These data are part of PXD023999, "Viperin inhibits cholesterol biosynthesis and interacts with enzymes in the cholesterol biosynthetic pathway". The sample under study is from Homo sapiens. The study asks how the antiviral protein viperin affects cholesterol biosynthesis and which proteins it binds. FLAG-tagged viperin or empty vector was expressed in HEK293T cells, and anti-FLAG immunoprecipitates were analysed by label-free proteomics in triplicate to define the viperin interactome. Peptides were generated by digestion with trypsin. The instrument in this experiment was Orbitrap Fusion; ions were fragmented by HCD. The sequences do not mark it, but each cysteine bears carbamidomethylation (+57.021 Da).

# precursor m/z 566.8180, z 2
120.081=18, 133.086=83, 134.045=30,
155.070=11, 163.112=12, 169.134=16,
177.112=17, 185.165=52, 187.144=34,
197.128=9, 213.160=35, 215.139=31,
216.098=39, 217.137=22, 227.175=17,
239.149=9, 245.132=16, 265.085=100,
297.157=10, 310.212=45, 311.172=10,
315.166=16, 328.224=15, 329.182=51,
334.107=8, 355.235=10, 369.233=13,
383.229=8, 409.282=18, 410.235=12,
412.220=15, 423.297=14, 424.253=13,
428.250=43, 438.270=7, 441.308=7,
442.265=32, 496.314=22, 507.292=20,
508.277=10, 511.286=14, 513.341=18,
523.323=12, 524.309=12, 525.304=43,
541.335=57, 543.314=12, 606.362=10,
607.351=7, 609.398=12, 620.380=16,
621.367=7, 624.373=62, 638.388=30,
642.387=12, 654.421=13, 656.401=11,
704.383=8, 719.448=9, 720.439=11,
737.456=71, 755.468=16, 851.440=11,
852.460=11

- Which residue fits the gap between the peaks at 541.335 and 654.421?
  Between the peaks lies a gap of 113.086, matching leucine or isoleucine (L/I), for which the residue mass is 113.084.

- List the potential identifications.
  IVSQLLTLMD (confidence 0.99)

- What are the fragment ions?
  134.045 is y1+ | 185.165 is a2+ | 213.160 is b2+ | 265.085 is y2+ | 297.157 is VSQ-H2O internal | 310.212 is LLT-H2O internal | 311.172 is SQL-H2O internal | 315.166 is VSQ internal | 328.224 is LLT internal | 329.182 is SQL internal | 355.235 is QLL internal | 410.235 is b4-H2O+ | 428.250 is b4+ | 441.308 is LLTL internal | 442.265 is SQLL internal | 513.341 is a5+ | 523.323 is b5-H2O+ | 524.309 is b5-NH3+ | 541.335 is b5+ | 654.421 is b6+ | 737.456 is b7-H2O+ | 755.468 is b7+

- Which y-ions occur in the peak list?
  y1 and y2.

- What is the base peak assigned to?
  m/z 265.085 = y2+; the last 2 residues (MD), charge 1+.